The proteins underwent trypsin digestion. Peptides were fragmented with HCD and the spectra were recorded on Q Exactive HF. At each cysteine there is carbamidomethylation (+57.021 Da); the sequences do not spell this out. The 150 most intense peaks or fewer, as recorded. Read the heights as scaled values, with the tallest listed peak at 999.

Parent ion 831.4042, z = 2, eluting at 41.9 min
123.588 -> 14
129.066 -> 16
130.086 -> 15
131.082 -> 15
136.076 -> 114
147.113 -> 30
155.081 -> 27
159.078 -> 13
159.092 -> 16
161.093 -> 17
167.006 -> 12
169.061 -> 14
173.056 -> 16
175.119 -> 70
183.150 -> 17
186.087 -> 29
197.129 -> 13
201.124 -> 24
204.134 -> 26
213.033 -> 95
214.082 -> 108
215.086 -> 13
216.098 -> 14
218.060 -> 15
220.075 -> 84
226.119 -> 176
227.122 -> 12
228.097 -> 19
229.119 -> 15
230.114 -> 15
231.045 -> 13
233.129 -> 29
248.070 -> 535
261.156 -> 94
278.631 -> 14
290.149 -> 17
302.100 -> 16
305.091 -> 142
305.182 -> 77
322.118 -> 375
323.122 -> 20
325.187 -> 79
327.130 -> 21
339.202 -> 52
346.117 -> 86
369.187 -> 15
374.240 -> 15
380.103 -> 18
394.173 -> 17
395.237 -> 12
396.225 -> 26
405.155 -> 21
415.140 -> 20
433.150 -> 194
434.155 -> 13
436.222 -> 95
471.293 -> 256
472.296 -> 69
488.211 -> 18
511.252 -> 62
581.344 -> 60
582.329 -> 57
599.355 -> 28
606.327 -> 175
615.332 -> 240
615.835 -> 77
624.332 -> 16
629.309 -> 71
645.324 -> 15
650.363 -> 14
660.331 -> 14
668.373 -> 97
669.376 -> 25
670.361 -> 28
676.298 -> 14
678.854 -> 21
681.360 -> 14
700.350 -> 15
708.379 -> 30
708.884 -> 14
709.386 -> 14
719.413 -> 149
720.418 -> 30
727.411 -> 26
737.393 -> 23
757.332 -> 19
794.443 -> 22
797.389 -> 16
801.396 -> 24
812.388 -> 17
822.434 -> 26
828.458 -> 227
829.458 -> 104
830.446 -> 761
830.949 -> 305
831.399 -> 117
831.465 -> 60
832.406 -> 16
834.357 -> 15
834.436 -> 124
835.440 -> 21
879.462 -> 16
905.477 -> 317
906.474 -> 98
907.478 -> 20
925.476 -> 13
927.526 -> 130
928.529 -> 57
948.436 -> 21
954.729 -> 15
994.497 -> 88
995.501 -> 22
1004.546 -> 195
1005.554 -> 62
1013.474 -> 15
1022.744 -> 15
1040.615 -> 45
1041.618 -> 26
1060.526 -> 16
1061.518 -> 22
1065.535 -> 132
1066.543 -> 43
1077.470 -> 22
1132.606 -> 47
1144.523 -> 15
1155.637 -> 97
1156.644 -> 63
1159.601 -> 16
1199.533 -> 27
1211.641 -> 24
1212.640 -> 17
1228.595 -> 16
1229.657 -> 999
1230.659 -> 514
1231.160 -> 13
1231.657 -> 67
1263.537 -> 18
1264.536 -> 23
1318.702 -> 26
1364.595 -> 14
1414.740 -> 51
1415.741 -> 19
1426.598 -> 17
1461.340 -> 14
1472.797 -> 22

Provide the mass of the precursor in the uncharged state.
The value is 1660.794 Da, the product of (m/z − 1.00728) and 2.

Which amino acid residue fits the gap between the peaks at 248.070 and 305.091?
Gap of 57.021 observed, consistent with residue mass 57.021 for glycine (G).

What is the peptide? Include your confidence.
SCGQPQVADIGLMGTK - 99%

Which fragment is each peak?
y1-17 130.09; int. GT-28 131.08; y1 147.11; int. GT 159.08; int. GQ 186.09; int. DI-28 201.12; int. CG 218.06; a2 220.08; int. QP 226.12; int. QP M+1 227.12; int. DI 229.12; b2 248.07; b3 305.09; y3 305.18; int. PQV 325.19; int. CGQ 346.12; int. PQVA 396.23; a4 405.16; b4-18 415.14; b4 433.15; b4 M+1 434.16; y4 436.22; int. PQVAD 511.25; y6 606.33; y12^2+ 615.33; y12^2+ M+1 615.84; int. PQVADI 624.33; y13-18^2+ 670.36; y7 719.41; y7 M+1 720.42; b7 757.33; precursor^2+ 831.40; y8 834.44; y8 M+1 835.44; y9 905.48; y9 M+1 906.47; y9 M+2 907.48; y10 1004.55; y10 M+1 1005.55; y11 1132.61; y12-18 1211.64; y12-18 M+1 1212.64; y12 1229.66; y12 M+1 1230.66; y12 M+2 1231.66; y14 1414.74; y14 M+1 1415.74